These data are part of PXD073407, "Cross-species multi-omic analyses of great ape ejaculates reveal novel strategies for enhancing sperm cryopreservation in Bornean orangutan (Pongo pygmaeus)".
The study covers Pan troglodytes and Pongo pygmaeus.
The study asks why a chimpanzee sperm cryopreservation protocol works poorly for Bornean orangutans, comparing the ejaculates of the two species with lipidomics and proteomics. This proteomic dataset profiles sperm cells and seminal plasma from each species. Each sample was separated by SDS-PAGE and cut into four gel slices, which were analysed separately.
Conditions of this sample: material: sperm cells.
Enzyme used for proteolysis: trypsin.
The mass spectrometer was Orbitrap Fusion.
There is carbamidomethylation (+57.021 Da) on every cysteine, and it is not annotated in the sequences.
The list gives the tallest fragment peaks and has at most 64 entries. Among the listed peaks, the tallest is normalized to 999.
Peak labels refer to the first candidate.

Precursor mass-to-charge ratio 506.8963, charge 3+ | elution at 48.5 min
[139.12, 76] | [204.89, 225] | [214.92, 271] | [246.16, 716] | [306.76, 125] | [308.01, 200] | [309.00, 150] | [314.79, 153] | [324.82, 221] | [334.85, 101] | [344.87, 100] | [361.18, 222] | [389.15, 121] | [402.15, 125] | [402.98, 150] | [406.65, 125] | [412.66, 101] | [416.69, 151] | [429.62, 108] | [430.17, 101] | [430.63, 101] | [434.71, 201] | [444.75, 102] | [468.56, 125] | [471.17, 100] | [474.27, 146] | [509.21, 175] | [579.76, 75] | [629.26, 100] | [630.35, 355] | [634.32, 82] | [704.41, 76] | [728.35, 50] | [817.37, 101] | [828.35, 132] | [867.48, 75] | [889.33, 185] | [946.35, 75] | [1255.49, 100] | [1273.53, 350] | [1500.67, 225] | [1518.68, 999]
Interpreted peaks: 246.16 -> y2, 361.18 -> y3, 474.27 -> y4, 579.76 -> b11(2+), 630.35 -> y6, 728.35 -> y7-NH3, 889.33 -> b8, 946.35 -> b9, 1273.53 -> b12, 1518.68 -> precursor
Hits: {"DHLLAEGDGVLDAR + a calcium ion in place of two protons (+37.947 Da) (site open)": "40%"}
Observed mass: 1517.667 Da